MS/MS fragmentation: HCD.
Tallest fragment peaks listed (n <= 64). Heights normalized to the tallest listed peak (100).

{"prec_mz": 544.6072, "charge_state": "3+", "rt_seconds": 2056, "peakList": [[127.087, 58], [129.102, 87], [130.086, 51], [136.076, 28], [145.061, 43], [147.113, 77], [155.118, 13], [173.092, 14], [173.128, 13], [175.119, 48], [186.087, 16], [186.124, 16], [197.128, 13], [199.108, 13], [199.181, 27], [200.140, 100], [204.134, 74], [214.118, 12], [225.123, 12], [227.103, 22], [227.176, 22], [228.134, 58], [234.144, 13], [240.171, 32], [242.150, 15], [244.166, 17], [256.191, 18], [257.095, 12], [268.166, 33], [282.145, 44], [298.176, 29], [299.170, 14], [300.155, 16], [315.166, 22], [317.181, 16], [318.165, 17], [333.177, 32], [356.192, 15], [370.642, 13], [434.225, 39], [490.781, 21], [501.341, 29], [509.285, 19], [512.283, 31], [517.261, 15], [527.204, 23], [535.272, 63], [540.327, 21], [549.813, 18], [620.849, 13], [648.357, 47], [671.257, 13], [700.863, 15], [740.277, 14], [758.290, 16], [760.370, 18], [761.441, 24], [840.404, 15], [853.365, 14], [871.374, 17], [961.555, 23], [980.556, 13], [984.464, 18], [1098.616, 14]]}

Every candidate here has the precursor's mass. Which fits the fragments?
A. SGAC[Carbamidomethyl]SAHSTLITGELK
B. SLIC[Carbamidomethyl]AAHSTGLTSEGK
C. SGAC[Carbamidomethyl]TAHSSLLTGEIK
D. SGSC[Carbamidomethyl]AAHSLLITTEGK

Option D. Matched b and y ions by option: 7 for A, 4 for B, 2 for C and 17 for D.

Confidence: 99%
Marked peaks:
- 147.113: y1 +K
- 204.134: y2 +G
- 333.177: y3 +E
- 434.225: y4 +T
- 535.272: y5 +T
- 648.357: y6 +I
- 761.441: y7 +L
- 961.555: y9 +SL
- 1098.616: y10 +H
- 549.813: y10^2
- 620.849: y12^2 +AA
- 700.863: y13^2 +C[Carbamidomethyl]
- 145.061: b2 +SG
- 671.257: b7
- 758.290: b8 +S
- 871.374: b9 +L
- 984.464: b10 +L
- 129.102: y1-18
- 130.086: y1-17
- 186.124: y2-18
- 315.166: y3-18
- 517.261: y5-18
- 740.277: b8-18
- 370.642: b8-18^2
- 853.365: b9-18